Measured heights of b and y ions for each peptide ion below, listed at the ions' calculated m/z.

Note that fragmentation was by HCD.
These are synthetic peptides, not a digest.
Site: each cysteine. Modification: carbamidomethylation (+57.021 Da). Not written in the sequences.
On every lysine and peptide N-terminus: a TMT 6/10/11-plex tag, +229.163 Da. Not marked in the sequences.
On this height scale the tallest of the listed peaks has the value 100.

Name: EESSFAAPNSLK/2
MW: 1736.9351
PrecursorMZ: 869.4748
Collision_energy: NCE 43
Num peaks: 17
359.213 78 b1
376.276 100 y1
488.255 67 b2
489.360 25 y2
575.287 51 b3
576.392 34 y3
662.319 91 b4
690.435 11 y4
787.488 70 y5
809.388 89 b5
858.525 14 y6
880.425 86 b6
929.562 6 y7
951.462 34 b7
1076.630 2 y8
1162.558 2 b9
1249.590 1 b10

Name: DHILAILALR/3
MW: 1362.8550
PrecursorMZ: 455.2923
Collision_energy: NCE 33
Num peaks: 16
175.119 10 y1
241.632 14 b2++
288.203 3 y2
298.174 19 b3++
345.197 12 b1
354.716 15 b4++
359.240 12 y3
390.234 14 b5++
472.324 27 y4
482.256 100 b2
585.408 21 y5
595.340 22 b3
656.445 51 y6
708.424 3 b4
769.529 23 y7
779.461 5 b5

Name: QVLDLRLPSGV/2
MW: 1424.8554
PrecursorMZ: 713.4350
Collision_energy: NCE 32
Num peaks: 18
262.140 1 y3
358.229 20 b1
359.193 17 y4
457.297 10 b2
472.277 4 y5
477.800 14 b6++
534.342 7 b7++
570.381 6 b3
582.869 1 b8++
626.385 3 b9++
628.378 2 y6
654.896 3 b10++
685.408 96 b4
741.462 100 y7
798.492 2 b5
856.489 4 y8
969.573 6 y9
1068.641 9 y10

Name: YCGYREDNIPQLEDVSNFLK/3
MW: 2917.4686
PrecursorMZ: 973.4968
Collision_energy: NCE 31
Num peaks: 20
376.276 79 y1
393.234 16 b1
465.229 9 b5++
489.360 46 y2
529.750 4 b6++
553.264 7 b2
587.263 100 b7++
610.286 9 b3
636.428 29 y3
644.285 77 b8++
700.827 26 b9++
749.353 18 b10++
750.471 21 y4
759.922 5 y11++
773.349 11 b4
813.383 47 b11++
837.503 49 y5
869.925 10 b12++
934.446 15 b13++
936.572 28 y6

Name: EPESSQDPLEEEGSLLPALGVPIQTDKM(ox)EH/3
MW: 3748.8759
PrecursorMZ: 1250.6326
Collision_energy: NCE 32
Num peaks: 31
156.077 7 y1
285.119 1 y2
359.213 29 b1
395.210 5 y4++
503.247 1 y6++
567.277 4 y7++
585.308 14 b3
672.340 68 b4
721.879 7 y10++
750.390 8 y11++
759.372 7 b5
789.413 12 y4
806.932 5 y12++
887.431 25 b6
890.977 33 y14++
904.440 3 y5
947.519 5 y15++
1002.458 100 b7
1005.487 5 y6
1099.510 3 b8
1133.546 6 y7
1212.595 21 b9
1341.637 21 b10
1343.683 51 y9
1442.751 2 y10
1470.680 5 b11
1499.773 8 y11
1599.722 2 b12
1780.947 8 y14
1856.860 2 b15
1969.944 2 b16

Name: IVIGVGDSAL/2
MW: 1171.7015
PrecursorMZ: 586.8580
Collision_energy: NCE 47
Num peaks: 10
132.102 14 y1
203.139 7 y2
343.254 64 b1
442.323 76 b2
555.407 31 b3
612.428 100 b4
711.497 12 b5
768.518 6 b6
883.545 7 b7
970.577 1 b8

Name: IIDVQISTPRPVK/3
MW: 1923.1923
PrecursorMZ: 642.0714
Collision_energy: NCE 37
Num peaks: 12
343.254 57 b1
376.276 29 y1
413.279 14 y5++
456.338 14 b2
571.365 100 b3
572.397 86 y3
670.434 43 b4
676.909 29 b10++
677.424 100 y10++
734.938 29 y11++
791.480 57 y12++
798.492 43 b5